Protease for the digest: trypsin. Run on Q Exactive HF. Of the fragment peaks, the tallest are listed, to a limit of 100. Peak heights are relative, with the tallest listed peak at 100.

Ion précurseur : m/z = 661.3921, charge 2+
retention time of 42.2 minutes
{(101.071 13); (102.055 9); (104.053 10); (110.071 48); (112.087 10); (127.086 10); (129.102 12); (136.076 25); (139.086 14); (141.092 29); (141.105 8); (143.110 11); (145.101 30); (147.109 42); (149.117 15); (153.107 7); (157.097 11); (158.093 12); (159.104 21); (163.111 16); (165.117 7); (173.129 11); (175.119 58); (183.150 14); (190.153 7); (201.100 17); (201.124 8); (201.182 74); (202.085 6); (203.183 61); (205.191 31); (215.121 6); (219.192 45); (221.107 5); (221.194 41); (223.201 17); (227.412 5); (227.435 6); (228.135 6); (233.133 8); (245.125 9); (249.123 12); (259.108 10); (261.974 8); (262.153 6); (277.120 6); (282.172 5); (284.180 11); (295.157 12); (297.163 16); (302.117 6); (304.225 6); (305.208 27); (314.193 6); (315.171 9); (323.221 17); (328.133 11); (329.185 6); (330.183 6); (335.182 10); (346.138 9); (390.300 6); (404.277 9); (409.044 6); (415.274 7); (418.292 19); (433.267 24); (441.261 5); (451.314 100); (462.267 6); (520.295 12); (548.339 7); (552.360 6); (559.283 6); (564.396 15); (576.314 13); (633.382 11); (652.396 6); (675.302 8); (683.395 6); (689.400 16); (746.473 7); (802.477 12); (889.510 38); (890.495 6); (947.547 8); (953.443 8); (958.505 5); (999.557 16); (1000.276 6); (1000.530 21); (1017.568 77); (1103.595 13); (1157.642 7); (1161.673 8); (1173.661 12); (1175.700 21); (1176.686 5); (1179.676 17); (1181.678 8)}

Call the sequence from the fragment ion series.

The neutral mass of the precursor (m/z 661.3921, 2+) is 1320.770 Da.

Here is the y series, read from the C-terminus and starting from water plus a proton (19.018):
y1 175.119: +156.101 = R
y2 262.153: +87.034 = S
y4 462.267: +200.114 = a gap that could be L/I + S, or T + V
y5 576.314: +114.047 = N
y6 689.400: +113.086 = L/I
y7 802.477: +113.077 = L/I
y8 889.510: +87.033 = S
From the last y ion to the whole peptide (MH+): 432.27 = Q with the terminal +304.21

The b series goes from the N-terminus, and its starting value is a proton (1.007):
b1 433.267: +432.260 = Q with the terminal +304.21
b2 520.295: +87.028 = S
b3 633.382: +113.087 = L/I
b4 746.473: +113.091 = L/I
b6 947.547: +201.074 = a gap that could be N + S
Beyond the last b ion, up to the whole peptide (MH+, less water): 356.22 = an open gap

Between the cleavages of b 947.547 and y 462.267, by the precursor mass: 87.03 = S
Between the cleavages of b 947.547 and y 262.153, by the precursor mass: 113.08 = L/I

The assignment is [iTRAQ8plex]-QSILNSLSR, and calculation gives its mass as 1320.767 Da. These steps cannot tell L from I.

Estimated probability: 99%
Peak identities:
- immonium Q, 101.071
- immonium R-NH3, 112.087
- y1-NH3, 158.093
- y1, 175.119
- y2-NH3, 245.125
- y2, 262.153
- b1, 433.267
- y4, 462.267
- b2, 520.295
- y5-NH3, 559.283
- y5, 576.314
- b3, 633.382
- precursor-H2O++, 652.396
- y6, 689.400
- b4, 746.473
- y7, 802.477
- y8, 889.510
- b6, 947.547